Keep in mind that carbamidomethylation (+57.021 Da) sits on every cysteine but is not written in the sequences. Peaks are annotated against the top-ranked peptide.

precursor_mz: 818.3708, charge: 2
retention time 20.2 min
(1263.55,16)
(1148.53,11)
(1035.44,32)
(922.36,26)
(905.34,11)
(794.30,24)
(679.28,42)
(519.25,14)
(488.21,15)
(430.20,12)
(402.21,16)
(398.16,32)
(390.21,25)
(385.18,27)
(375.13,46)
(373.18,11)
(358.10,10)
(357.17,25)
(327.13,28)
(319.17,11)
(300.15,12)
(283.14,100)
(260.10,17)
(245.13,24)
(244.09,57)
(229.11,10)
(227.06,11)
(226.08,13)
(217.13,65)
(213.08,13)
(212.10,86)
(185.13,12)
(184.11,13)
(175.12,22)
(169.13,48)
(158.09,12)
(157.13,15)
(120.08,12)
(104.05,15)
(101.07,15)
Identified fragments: y1 at 175.12 | y3 at 319.17 | y4 at 390.21 | y5 at 519.25 | y6 at 679.28 | y7 at 794.30 | y8 at 922.36 | y9 at 1035.44 | y10 at 1148.53 | y11 at 1263.55 | b2 at 245.13 | b4 at 488.21 | y1-NH3 at 158.09 | y4-NH3 at 373.18 | y8-NH3 at 905.34 | a2 at 217.13 | int QDI at 357.17 | int MQD at 375.13 | imm Q at 101.07 | imm M at 104.05
Potential peptides:
* IMQDILQDCEASGR - confident
Elemental formula: C65H110N20O25S2
Calculated mass: 1634.7392 Da
Mass error: -7.5 ppm
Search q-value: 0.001
Protein match: Formiminoglutamase (CLF_106198, G7YES7)
Observed mass: 1634.727 Da

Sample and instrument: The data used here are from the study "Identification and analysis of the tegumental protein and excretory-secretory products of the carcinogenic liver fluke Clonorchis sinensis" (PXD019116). Species in the dataset: Rattus norvegicus and Clonorchis sinensis. Experimental condition: time: adult stage. Digestion enzyme: trypsin. The spectra were recorded on LTQ Orbitrap Elite.